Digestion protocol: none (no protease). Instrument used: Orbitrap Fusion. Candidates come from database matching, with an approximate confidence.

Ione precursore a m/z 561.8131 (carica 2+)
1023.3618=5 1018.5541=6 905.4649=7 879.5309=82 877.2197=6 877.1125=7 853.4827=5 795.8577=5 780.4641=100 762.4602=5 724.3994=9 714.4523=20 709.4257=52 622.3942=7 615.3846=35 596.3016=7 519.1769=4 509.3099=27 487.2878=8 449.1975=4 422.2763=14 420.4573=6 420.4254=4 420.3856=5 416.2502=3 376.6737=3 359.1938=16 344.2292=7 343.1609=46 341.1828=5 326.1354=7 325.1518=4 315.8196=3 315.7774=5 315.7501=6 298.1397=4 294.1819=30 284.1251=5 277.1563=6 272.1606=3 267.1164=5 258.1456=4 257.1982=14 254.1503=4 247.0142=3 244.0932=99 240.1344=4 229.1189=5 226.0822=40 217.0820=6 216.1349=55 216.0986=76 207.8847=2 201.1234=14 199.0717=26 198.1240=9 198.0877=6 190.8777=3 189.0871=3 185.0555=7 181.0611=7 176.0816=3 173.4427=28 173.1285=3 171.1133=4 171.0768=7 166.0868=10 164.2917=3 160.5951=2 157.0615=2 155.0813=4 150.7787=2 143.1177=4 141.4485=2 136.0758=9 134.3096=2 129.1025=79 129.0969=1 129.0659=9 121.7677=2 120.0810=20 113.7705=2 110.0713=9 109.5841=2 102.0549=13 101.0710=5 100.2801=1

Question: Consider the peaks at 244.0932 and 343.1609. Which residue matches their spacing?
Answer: Observed 99.0677, residue mass 99.0684, matched to valine (V).

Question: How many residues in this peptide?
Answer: The peptide is 10 residues long.

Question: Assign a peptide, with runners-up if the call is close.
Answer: NEVASLSKKF (prob. 99%)

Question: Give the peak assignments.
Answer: 780.4641: y7 | 244.0932: b2 | 879.5309: y8 | 216.0986: a2 | 216.1349: internal-SK | 709.4257: y6 | 343.1609: b3 | 226.0822: b2-H2O | 294.1819: y2 | 509.3099: y4 | 120.0810: immonium F | 359.1938: internal-ASLS | 257.1982: internal-KK | 201.1234: internal-SL | 422.2763: y3 | 102.0549: immonium E | 166.0868: y1 | 198.1240: internal-SK-H2O | 596.3016: b6-H2O | 344.2292: internal-SKK | 622.3942: y5 | 326.1354: b3-NH3 | 277.1563: y2-NH3 | 229.1189: internal-EV | 240.1344: internal-VAS-H2O | 325.1518: b3-H2O | 171.1133: internal-VA | 258.1456: internal-VAS | 143.1177: internal-VA-CO | 254.1503: internal-ASL-H2O | 416.2502: internal-SLSK | 173.1285: internal-SL-CO | 272.1606: internal-ASL

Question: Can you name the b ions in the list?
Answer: b2 and b3.

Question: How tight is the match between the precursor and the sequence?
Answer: Theoretical m/z 561.8113; mass error +3.2 ppm.

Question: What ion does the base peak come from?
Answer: The peak at m/z 780.4641 is the ion y7, which here means the last 7 residues (ASLSKKF), charge 1+.